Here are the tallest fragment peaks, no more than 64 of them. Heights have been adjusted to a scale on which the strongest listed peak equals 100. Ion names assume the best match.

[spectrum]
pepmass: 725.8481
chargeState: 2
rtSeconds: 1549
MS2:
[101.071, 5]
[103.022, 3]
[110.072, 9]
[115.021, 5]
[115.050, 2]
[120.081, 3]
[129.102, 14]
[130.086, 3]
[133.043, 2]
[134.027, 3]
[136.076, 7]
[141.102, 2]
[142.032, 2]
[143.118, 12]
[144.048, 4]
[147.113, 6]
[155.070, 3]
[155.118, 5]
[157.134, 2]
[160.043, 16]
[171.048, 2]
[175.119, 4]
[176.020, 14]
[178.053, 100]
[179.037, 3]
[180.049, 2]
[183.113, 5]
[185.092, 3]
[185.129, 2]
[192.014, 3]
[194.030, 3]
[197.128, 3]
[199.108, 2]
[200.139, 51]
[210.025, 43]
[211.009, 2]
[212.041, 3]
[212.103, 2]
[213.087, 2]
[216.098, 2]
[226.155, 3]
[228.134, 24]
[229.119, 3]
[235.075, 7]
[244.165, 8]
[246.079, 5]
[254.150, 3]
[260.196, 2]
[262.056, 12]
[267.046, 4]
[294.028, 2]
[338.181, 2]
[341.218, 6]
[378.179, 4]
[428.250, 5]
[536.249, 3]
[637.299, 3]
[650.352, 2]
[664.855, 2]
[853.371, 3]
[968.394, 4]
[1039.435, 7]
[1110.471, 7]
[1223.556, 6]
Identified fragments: 147.113 y1 +K; 378.179 y3 +C(+57.02)A; 536.249 y5 +GT; 637.299 y6 +T; 853.371 y8 +ES; 968.394 y9 +D; 1039.435 y10 +A; 1110.471 y11 +A; 1223.556 y12 +L; 115.050 b1 +(+57.02)-G; 228.134 b2 +I; 341.218 b3 +L; 129.102 y1-H2O; 130.086 y1-NH3; 200.139 a2; 133.043 imm(C(cam))
Top candidate: (+57.02)-GILAADESTGTC(+57.02)AK - probable
Elemental formula: C58H99N17O24S | Monoisotopic mass: 1449.6770 Da | Precursor error: +3.2 ppm | Intensity explained: 30% | Bond coverage: 10 of 13 | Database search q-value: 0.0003 | Protein match: Fructose-bisphosphate aldolase (A0A1I8GQU2) | Species: Macrostomum lignano

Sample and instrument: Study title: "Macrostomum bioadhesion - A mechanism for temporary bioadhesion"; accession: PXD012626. The specimen is from Macrostomum lignano. Experimental condition: strain: DV1; material: adhesive footprints. The peptides result from digestion with trypsin. Mass spectrometer Q Exactive, fragmentation HCD.